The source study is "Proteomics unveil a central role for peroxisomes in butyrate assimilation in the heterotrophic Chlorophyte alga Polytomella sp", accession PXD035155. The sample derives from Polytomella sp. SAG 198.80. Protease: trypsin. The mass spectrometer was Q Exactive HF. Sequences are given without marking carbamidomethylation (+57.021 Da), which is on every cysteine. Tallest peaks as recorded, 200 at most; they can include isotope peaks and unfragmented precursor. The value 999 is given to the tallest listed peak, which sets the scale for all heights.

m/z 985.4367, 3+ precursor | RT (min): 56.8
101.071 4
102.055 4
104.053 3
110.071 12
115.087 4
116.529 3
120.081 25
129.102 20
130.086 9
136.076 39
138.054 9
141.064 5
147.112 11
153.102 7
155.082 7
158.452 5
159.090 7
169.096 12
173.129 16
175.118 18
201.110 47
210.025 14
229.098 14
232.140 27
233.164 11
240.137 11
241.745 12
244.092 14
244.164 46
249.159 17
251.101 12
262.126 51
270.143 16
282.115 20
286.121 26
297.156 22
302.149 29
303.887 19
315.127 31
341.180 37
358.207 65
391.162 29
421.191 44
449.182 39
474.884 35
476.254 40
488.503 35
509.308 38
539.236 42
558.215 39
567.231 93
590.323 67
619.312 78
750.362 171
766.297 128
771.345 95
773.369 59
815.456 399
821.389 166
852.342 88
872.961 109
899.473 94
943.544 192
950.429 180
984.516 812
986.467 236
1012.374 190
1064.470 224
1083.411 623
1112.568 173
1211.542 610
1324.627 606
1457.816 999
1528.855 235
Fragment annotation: y1 (147.112), y2 (244.164), y3 (358.207), y5 (619.312), y6 (750.362), y7 (821.389), y8 (950.429), y9 (1064.470), y10 (1211.542), y11 (1324.627), b3 (282.115), b6 (567.231), b9 (852.342), b10 (1012.374), b11 (1083.411), b15(2+) (766.297), y1-H2O (129.102), y1-NH3 (130.086), y3-NH3 (341.180), a6 (539.236), PG internal (155.082), AP internal (169.096), MP internal (229.098), NE internal (244.092), PGM internal (286.121), NEA internal (315.127), FNE internal (391.162), PMGY internal (449.182), Imm-E (102.055), Imm-M (104.053), Imm-H (110.071), Imm-F (120.081), Imm-Y (136.076)
Sequence: SGHPGMPMGCAPMGYVLFNEAMNFNPK, 0.99
Mods: only the fixed ones
Chemical formula: C129H192N34O36S5
Source protein: Transketolase (PPAR00522_LOCUS13317, A0A7S0V5K1)
Location: 77-103
Measured neutral mass: 2953.288 Da
Order taken from the database: S1-H3, P4-M6, P7-G9, P12-Y15, N23-F24